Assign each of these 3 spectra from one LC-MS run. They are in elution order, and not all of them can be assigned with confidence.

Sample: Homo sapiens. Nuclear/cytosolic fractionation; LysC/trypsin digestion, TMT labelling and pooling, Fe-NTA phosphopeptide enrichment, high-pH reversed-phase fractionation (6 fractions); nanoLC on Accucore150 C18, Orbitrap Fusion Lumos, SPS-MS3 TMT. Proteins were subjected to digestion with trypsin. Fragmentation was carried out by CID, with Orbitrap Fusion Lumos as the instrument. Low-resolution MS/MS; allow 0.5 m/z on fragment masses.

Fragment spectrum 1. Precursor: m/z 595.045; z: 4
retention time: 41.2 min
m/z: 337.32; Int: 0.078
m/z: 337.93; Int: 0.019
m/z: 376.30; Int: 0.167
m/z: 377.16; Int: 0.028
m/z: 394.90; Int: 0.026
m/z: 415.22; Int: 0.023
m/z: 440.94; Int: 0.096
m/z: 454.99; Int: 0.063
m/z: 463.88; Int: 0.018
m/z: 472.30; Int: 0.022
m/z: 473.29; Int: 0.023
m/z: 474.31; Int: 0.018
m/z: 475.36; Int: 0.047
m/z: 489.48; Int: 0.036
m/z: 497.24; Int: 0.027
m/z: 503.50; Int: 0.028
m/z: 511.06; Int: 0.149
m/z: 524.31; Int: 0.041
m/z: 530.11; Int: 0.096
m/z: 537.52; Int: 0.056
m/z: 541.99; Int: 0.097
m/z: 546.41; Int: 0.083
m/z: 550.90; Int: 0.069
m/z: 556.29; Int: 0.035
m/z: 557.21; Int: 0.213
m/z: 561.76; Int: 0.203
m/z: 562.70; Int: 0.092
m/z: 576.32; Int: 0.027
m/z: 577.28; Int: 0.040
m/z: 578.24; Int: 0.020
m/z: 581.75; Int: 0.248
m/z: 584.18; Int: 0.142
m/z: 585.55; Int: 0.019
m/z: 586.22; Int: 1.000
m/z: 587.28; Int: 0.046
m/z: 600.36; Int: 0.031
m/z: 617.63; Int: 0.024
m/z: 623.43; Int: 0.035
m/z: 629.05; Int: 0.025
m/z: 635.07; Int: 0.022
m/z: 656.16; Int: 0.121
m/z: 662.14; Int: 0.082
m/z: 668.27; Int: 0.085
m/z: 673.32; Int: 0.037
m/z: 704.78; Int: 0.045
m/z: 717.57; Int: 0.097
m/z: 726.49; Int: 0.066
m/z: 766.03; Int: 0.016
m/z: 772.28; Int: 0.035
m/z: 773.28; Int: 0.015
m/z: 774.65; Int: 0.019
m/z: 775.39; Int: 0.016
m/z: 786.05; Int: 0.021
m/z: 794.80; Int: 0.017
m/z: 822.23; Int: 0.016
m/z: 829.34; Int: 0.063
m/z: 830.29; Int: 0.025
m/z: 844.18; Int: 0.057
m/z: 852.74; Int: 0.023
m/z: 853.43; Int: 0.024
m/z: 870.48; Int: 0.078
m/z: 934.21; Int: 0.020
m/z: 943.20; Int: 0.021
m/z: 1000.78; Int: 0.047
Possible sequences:
1) [+229.1629]-ELQGDGPPSS[+79.9663]PTNDPTVK[+229.1629] | likely
2) [+229.1629]-ELQGDGPPS[+79.9663]SPTNDPTVK[+229.1629] | unlikely
Too few site-determining ions to place the modification firmly.
Protein match: Chromodomain-helicase-DNA-binding protein 3 (CHD3, Q12873)
Neutral mass: 2376.151 Da
Ion assignments, taking the likeliest candidate:
m/z: 337.32; Int: 0.078 = ?
m/z: 337.93; Int: 0.019 = ?
m/z: 376.30; Int: 0.167 = y(1)
m/z: 377.16; Int: 0.028 = y(1) M+1
m/z: 394.90; Int: 0.026 = ?
m/z: 415.22; Int: 0.023 = ?
m/z: 440.94; Int: 0.096 = ?
m/z: 454.99; Int: 0.063 = ?
m/z: 463.88; Int: 0.018 = ?
m/z: 472.30; Int: 0.022 = b(2)
m/z: 473.29; Int: 0.023 = ?
m/z: 474.31; Int: 0.018 = ?
m/z: 475.36; Int: 0.047 = y(2)
m/z: 489.48; Int: 0.036 = ?
m/z: 497.24; Int: 0.027 = ?
m/z: 503.50; Int: 0.028 = ?
m/z: 511.06; Int: 0.149 = ?
m/z: 524.31; Int: 0.041 = ?
m/z: 530.11; Int: 0.096 = ?
m/z: 537.52; Int: 0.056 = ?
m/z: 541.99; Int: 0.097 = ?
m/z: 546.41; Int: 0.083 = ?
m/z: 550.90; Int: 0.069 = ?
m/z: 556.29; Int: 0.035 = ?
m/z: 557.21; Int: 0.213 = ?
m/z: 561.76; Int: 0.203 = ?
m/z: 562.70; Int: 0.092 = ?
m/z: 576.32; Int: 0.027 = y(3)
m/z: 577.28; Int: 0.040 = ?
m/z: 578.24; Int: 0.020 = ?
m/z: 581.75; Int: 0.248 = ?
m/z: 584.18; Int: 0.142 = ?
m/z: 585.55; Int: 0.019 = ?
m/z: 586.22; Int: 1.000 = ?
m/z: 587.28; Int: 0.046 = ?
m/z: 600.36; Int: 0.031 = b(3)
m/z: 617.63; Int: 0.024 = ?
m/z: 623.43; Int: 0.035 = ?
m/z: 629.05; Int: 0.025 = y(10)-H3PO4++
m/z: 635.07; Int: 0.022 = ?
m/z: 656.16; Int: 0.121 = ?
m/z: 662.14; Int: 0.082 = ?
m/z: 668.27; Int: 0.085 = ?
m/z: 673.32; Int: 0.037 = y(4)
m/z: 704.78; Int: 0.045 = ?
m/z: 717.57; Int: 0.097 = y(11)-H2O++
m/z: 726.49; Int: 0.066 = ?
m/z: 766.03; Int: 0.016 = ?
m/z: 772.28; Int: 0.035 = b(5)
m/z: 773.28; Int: 0.015 = b(5) M+1
m/z: 774.65; Int: 0.019 = ?
m/z: 775.39; Int: 0.016 = ?
m/z: 786.05; Int: 0.021 = ?
m/z: 794.80; Int: 0.017 = ?
m/z: 822.23; Int: 0.016 = ?
m/z: 829.34; Int: 0.063 = b(6)
m/z: 830.29; Int: 0.025 = b(6) M+1
m/z: 844.18; Int: 0.057 = ?
m/z: 852.74; Int: 0.023 = ?
m/z: 853.43; Int: 0.024 = ?
m/z: 870.48; Int: 0.078 = ?
m/z: 934.21; Int: 0.020 = ?
m/z: 943.20; Int: 0.021 = ?
m/z: 1000.78; Int: 0.047 = ?

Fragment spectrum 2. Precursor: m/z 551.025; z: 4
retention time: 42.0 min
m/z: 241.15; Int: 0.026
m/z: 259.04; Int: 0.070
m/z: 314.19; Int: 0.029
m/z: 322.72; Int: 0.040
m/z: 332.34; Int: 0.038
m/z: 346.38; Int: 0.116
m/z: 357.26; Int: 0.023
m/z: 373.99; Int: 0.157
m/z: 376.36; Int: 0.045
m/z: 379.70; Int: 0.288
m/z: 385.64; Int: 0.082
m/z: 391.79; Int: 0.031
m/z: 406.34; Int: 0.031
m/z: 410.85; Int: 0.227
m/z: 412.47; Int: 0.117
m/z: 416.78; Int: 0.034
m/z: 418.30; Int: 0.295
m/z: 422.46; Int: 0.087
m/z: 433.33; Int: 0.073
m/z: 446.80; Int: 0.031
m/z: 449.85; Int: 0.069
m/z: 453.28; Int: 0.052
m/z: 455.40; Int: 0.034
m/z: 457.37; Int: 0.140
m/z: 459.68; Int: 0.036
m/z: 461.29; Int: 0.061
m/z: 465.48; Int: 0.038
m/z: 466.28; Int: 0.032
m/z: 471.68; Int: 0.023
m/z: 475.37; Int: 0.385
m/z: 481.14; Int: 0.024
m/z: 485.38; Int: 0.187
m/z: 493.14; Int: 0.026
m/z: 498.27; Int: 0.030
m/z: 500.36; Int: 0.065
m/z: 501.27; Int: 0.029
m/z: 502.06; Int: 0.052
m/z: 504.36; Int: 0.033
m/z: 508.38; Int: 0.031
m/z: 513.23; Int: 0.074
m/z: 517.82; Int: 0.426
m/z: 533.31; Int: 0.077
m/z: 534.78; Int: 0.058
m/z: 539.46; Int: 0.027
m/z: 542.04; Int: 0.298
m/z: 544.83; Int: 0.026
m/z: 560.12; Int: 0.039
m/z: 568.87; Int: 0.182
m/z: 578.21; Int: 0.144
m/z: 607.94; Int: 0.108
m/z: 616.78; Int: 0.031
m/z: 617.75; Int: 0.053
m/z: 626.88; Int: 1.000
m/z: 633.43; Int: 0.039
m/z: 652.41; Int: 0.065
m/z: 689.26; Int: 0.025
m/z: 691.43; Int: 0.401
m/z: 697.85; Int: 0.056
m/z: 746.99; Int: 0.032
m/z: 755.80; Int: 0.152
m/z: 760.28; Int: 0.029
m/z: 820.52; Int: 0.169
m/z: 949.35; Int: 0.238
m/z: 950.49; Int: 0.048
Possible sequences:
1) [+229.1629]-VQAYEEPSVASS[+79.9663]PNGK[+229.1629] | confident
Mods: a TMT 6/10/11-plex tag on the N-terminus, phosphorylation on S12 and a TMT 6/10/11-plex tag on K16
Calculated monoisotopic mass: 2200.0819 Da
Explained intensity: 48%
Protein match: Ribonucleases P/MRP protein subunit POP1 (POP1, Q99575)
Neutral mass: 2200.071 Da
Ion assignments:
m/z: 241.15; Int: 0.026 = ?
m/z: 259.04; Int: 0.070 = ?
m/z: 314.19; Int: 0.029 = ?
m/z: 322.72; Int: 0.040 = ?
m/z: 332.34; Int: 0.038 = ?
m/z: 346.38; Int: 0.116 = b(4)++
m/z: 357.26; Int: 0.023 = y(5)-H3PO4++
m/z: 373.99; Int: 0.157 = ?
m/z: 376.36; Int: 0.045 = y(1)
m/z: 379.70; Int: 0.288 = ?
m/z: 385.64; Int: 0.082 = ?
m/z: 391.79; Int: 0.031 = ?
m/z: 406.34; Int: 0.031 = ?
m/z: 410.85; Int: 0.227 = b(5)++
m/z: 412.47; Int: 0.117 = ?
m/z: 416.78; Int: 0.034 = ?
m/z: 418.30; Int: 0.295 = ?
m/z: 422.46; Int: 0.087 = ?
m/z: 433.33; Int: 0.073 = y(2)
m/z: 446.80; Int: 0.031 = ?
m/z: 449.85; Int: 0.069 = ?
m/z: 453.28; Int: 0.052 = ?
m/z: 455.40; Int: 0.034 = ?
m/z: 457.37; Int: 0.140 = b(2)
m/z: 459.68; Int: 0.036 = ?
m/z: 461.29; Int: 0.061 = ?
m/z: 465.48; Int: 0.038 = ?
m/z: 466.28; Int: 0.032 = ?
m/z: 471.68; Int: 0.023 = ?
m/z: 475.37; Int: 0.385 = b(6)++
m/z: 481.14; Int: 0.024 = ?
m/z: 485.38; Int: 0.187 = y(7)++
m/z: 493.14; Int: 0.026 = ?
m/z: 498.27; Int: 0.030 = ?
m/z: 500.36; Int: 0.065 = a(3)
m/z: 501.27; Int: 0.029 = ?
m/z: 502.06; Int: 0.052 = ?
m/z: 504.36; Int: 0.033 = ?
m/z: 508.38; Int: 0.031 = ?
m/z: 513.23; Int: 0.074 = ?
m/z: 517.82; Int: 0.426 = ?
m/z: 533.31; Int: 0.077 = ?
m/z: 534.78; Int: 0.058 = y(8)++
m/z: 539.46; Int: 0.027 = ?
m/z: 542.04; Int: 0.298 = ?
m/z: 544.83; Int: 0.026 = ?
m/z: 560.12; Int: 0.039 = ?
m/z: 568.87; Int: 0.182 = ?
m/z: 578.21; Int: 0.144 = y(9)++ or y(10)-H3PO4++
m/z: 607.94; Int: 0.108 = b(9)-H2O++
m/z: 616.78; Int: 0.031 = ?
m/z: 617.75; Int: 0.053 = ?
m/z: 626.88; Int: 1.000 = y(10)++
m/z: 633.43; Int: 0.039 = ?
m/z: 652.41; Int: 0.065 = b(10)++
m/z: 689.26; Int: 0.025 = ?
m/z: 691.43; Int: 0.401 = b(4) or y(11)++
m/z: 697.85; Int: 0.056 = ?
m/z: 746.99; Int: 0.032 = ?
m/z: 755.80; Int: 0.152 = y(12)++
m/z: 760.28; Int: 0.029 = ?
m/z: 820.52; Int: 0.169 = b(5)
m/z: 949.35; Int: 0.238 = ?
m/z: 950.49; Int: 0.048 = ?

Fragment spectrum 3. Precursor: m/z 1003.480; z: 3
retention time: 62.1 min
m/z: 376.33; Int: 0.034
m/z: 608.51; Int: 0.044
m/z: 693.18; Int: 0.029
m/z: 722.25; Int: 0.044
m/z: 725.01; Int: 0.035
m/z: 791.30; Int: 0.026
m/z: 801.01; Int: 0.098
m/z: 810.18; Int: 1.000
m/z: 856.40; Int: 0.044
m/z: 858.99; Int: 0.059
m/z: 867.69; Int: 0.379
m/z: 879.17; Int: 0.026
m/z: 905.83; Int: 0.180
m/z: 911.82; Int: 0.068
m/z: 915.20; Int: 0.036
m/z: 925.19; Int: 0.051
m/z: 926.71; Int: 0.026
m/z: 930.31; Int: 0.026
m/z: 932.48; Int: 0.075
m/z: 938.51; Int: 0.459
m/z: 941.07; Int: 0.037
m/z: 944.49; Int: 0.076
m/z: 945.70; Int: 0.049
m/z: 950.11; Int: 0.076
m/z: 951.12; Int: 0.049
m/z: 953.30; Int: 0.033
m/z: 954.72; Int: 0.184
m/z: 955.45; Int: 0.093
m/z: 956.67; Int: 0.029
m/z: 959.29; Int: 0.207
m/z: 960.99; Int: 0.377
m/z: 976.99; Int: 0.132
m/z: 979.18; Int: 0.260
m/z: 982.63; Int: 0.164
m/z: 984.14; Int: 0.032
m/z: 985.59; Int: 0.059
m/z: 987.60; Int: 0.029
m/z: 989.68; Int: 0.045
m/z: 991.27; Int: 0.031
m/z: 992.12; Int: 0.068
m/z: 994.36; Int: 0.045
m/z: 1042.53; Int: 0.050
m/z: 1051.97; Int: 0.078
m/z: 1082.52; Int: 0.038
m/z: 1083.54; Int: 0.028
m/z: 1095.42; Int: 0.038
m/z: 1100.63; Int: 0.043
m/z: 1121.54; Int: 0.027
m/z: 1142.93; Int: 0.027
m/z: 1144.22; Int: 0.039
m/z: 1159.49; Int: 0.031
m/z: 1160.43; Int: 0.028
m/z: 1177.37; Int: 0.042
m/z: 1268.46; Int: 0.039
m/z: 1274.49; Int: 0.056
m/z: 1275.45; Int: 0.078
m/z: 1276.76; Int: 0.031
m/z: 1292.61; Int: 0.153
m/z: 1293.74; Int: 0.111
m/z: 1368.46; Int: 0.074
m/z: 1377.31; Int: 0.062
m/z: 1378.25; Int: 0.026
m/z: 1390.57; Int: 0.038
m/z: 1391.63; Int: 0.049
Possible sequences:
1) [+229.1629]-SYQNS[+79.9663]PSSDDGIRPLPEYSTEK[+229.1629] | unlikely
2) [+229.1629]-SYQNSPSS[+79.9663]DDGIRPLPEYSTEK[+229.1629] | unlikely
3) [+229.1629]-SYQNSPS[+79.9663]SDDGIRPLPEYSTEK[+229.1629] | unlikely
Too few site-determining ions to place the modification firmly.
Protein match: Mediator of RNA polymerase II transcription subunit 1 (MED1, Q15648)
Neutral mass: 3007.418 Da
Ion assignments, taking the likeliest candidate:
m/z: 376.33; Int: 0.034 = y(1)
m/z: 608.51; Int: 0.044 = ?
m/z: 693.18; Int: 0.029 = ?
m/z: 722.25; Int: 0.044 = b(4)
m/z: 725.01; Int: 0.035 = ?
m/z: 791.30; Int: 0.026 = b(5)-H3PO4
m/z: 801.01; Int: 0.098 = y(12)-H2O++ or y(19)+++
m/z: 810.18; Int: 1.000 = y(12)++
m/z: 856.40; Int: 0.044 = y(5)
m/z: 858.99; Int: 0.059 = ?
m/z: 867.69; Int: 0.379 = y(13)++
m/z: 879.17; Int: 0.026 = ?
m/z: 905.83; Int: 0.180 = ?
m/z: 911.82; Int: 0.068 = ?
m/z: 915.20; Int: 0.036 = b(15)-H3PO4++
m/z: 925.19; Int: 0.051 = y(14)++
m/z: 926.71; Int: 0.026 = ?
m/z: 930.31; Int: 0.026 = ?
m/z: 932.48; Int: 0.075 = ?
m/z: 938.51; Int: 0.459 = ?
m/z: 941.07; Int: 0.037 = ?
m/z: 944.49; Int: 0.076 = ?
m/z: 945.70; Int: 0.049 = ?
m/z: 950.11; Int: 0.076 = ?
m/z: 951.12; Int: 0.049 = ?
m/z: 953.30; Int: 0.033 = ?
m/z: 954.72; Int: 0.184 = b(15)-H2O++
m/z: 955.45; Int: 0.093 = ?
m/z: 956.67; Int: 0.029 = ?
m/z: 959.29; Int: 0.207 = ?
m/z: 960.99; Int: 0.377 = ?
m/z: 976.99; Int: 0.132 = ?
m/z: 979.18; Int: 0.260 = ?
m/z: 982.63; Int: 0.164 = ?
m/z: 984.14; Int: 0.032 = ?
m/z: 985.59; Int: 0.059 = y(6)
m/z: 987.60; Int: 0.029 = ?
m/z: 989.68; Int: 0.045 = ?
m/z: 991.27; Int: 0.031 = ?
m/z: 992.12; Int: 0.068 = ?
m/z: 994.36; Int: 0.045 = ?
m/z: 1042.53; Int: 0.050 = ?
m/z: 1051.97; Int: 0.078 = ?
m/z: 1082.52; Int: 0.038 = y(7)
m/z: 1083.54; Int: 0.028 = y(7) M+1
m/z: 1095.42; Int: 0.038 = ?
m/z: 1100.63; Int: 0.043 = ?
m/z: 1121.54; Int: 0.027 = ?
m/z: 1142.93; Int: 0.027 = ?
m/z: 1144.22; Int: 0.039 = y(18)++
m/z: 1159.49; Int: 0.031 = ?
m/z: 1160.43; Int: 0.028 = ?
m/z: 1177.37; Int: 0.042 = ?
m/z: 1268.46; Int: 0.039 = ?
m/z: 1274.49; Int: 0.056 = ?
m/z: 1275.45; Int: 0.078 = b(9)
m/z: 1276.76; Int: 0.031 = ?
m/z: 1292.61; Int: 0.153 = y(9)
m/z: 1293.74; Int: 0.111 = y(9) M+1
m/z: 1368.46; Int: 0.074 = ?
m/z: 1377.31; Int: 0.062 = ?
m/z: 1378.25; Int: 0.026 = ?
m/z: 1390.57; Int: 0.038 = b(10)
m/z: 1391.63; Int: 0.049 = ?